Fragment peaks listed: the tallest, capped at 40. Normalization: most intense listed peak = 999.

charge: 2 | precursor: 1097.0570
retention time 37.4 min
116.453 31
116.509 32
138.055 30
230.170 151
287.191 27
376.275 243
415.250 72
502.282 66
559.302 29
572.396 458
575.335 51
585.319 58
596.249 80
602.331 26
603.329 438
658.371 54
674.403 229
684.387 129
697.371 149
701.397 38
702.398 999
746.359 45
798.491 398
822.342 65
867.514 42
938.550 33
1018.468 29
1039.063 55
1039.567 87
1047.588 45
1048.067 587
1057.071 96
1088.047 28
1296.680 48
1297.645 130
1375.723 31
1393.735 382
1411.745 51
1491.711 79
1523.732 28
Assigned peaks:
376.275 → y1 +K[+229.1629]
572.396 → y3 +PV
798.491 → y5 +PE
1491.711 → y11
746.359 → y11(2+)
287.191 → b1 +[+229.1629]-G
415.250 → b2 +Q
502.282 → b3 +S
603.329 → b4 +T
702.398 → b5 +V
867.514 → y6-H3PO4
938.550 → y7-H3PO4
1296.680 → y10-H3PO4
1393.735 → y11-H3PO4
697.371 → y11-H3PO4(2+)
585.319 → b4-H2O
684.387 → b5-H2O
1297.645 → b11-H3PO4
1523.732 → b13-H3PO4
575.335 → a4
674.403 → a5
1048.067 → precursor-H3PO4(2+)
1088.047 → precursor-H2O(2+)
230.170 → intact tag
Sequences that fit: {"[+229.1629]-GQSTVPPC[+57.0215]TAS[+79.9663]PEPVK[+229.1629]": 0.98}
Elemental formula: C86[13C]8H156N21[15N]2O32PS
Calculated mass: 2192.0954 Da
Precursor error: +1.8 ppm
Share of listed intensity explained: 86%
Cleavages seen: 8 of 15
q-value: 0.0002
Organism: Mus musculus
Order not fixed by the main ion series: P6-S11, P12-E13, P14-V15

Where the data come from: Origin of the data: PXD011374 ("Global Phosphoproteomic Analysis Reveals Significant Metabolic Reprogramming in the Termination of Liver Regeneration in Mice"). The material is from Mus musculus. The sample: material: liver; extract: phosphopeptides (IMAC enrichment). For digestion, trypsin was used. Instrument: Q Exactive Plus (fragmentation by HCD).